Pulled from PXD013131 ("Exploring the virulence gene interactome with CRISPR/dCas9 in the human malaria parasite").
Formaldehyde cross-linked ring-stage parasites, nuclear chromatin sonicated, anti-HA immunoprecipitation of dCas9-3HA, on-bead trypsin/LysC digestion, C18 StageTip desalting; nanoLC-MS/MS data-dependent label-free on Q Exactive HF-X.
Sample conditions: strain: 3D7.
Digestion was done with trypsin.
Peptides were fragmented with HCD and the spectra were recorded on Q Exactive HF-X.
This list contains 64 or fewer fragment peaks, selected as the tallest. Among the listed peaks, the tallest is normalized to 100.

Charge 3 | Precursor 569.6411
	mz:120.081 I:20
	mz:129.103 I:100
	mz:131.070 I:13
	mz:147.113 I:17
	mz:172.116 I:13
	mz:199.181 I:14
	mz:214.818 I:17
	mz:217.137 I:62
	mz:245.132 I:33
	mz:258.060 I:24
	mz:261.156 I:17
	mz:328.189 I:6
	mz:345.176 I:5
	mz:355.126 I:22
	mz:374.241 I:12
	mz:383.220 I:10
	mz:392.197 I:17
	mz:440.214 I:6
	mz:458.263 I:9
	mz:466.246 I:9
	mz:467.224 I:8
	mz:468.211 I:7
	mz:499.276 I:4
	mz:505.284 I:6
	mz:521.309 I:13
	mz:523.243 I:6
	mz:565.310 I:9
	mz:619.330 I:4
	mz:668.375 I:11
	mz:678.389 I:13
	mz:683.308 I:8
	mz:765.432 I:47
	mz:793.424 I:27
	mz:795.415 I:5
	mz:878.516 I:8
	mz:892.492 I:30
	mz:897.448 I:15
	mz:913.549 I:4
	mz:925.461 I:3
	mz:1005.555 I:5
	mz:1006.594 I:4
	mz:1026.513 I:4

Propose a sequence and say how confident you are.
QENLSEKLPFFLNK
Reliability: near certain, 99%

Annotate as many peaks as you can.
[(147.113, "y1"), (261.156, "y2"), (374.241, "y3"), (521.309, "y4"), (668.375, "y5"), (765.432, "y6"), (383.220, "y6^2"), (878.516, "y7"), (129.103, "y1-H2O"), (355.126, "b3-NH3"), (467.224, "b4-H2O"), (468.211, "b4-NH3"), (683.308, "b6-H2O"), (925.461, "b8-NH3"), (345.176, "int SEK"), (392.197, "int PFF"), (458.263, "int LSEK"), (505.284, "int LPFF"), (619.330, "int PFFLN"), (120.081, "imm(F)")]

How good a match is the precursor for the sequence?
Error -1.4 ppm vs. calculated m/z 569.6419.